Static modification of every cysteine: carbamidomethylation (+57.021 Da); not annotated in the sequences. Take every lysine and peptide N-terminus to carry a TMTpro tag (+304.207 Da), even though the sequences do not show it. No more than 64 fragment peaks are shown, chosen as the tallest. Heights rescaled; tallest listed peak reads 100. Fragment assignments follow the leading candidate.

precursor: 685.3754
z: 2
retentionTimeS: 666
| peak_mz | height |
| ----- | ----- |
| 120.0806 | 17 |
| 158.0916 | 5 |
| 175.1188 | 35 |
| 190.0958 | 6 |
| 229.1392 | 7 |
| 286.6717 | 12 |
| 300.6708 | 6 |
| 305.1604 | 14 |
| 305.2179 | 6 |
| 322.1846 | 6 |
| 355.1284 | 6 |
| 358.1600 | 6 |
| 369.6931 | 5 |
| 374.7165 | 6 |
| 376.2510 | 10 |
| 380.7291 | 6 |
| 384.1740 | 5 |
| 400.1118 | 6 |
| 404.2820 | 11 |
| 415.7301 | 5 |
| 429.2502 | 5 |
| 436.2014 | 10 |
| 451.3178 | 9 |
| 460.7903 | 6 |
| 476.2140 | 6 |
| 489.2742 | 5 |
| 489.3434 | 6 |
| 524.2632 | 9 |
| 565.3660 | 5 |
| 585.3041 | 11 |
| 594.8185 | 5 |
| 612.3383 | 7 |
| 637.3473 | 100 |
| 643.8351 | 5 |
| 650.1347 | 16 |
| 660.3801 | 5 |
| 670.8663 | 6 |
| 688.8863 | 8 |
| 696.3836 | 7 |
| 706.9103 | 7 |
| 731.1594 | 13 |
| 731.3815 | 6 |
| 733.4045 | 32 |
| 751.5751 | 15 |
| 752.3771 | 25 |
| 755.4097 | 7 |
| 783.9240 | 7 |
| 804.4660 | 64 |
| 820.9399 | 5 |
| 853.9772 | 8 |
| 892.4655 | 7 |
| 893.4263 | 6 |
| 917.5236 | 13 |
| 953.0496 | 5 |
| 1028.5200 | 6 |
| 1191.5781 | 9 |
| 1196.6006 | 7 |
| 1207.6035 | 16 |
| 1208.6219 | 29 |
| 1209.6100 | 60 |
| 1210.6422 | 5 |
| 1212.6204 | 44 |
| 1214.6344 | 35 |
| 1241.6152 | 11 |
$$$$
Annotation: {"175.1188": "y1", "322.1846": "y2", "524.2632": "y4", "637.3473": "y5", "752.3771": "y6", "376.2510": "b1", "733.4045": "b4", "917.5236": "b6", "158.0916": "y1-NH3", "305.1604": "y2-NH3", "436.2014": "y3-NH3", "358.1600": "internal-LED", "120.0806": "imm. F"}
Assignment: ALEDLAMFR (prob. 98%)
Modified residues: only the fixed ones
Calculated monoisotopic mass: 1368.7396 Da
Mass error: -2.5 ppm
Share of listed intensity explained: 33%
Bonds covered: 7 of 8
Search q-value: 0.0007
Precursor neutral mass: 1368.736 Da
Specificity: one end was not made by the enzyme
Order not shown by the fragments: L2-E3

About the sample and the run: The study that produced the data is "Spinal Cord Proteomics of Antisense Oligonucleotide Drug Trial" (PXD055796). The analysed material came from Homo sapiens. The sample: run type: fraction series; material: spinal cord tissue; extract: high-pH reversed-phase peptide fraction; fraction: 87. Protein digestion was performed with trypsin. Spectra were acquired by HCD fragmentation; the instrument was Orbitrap Astral.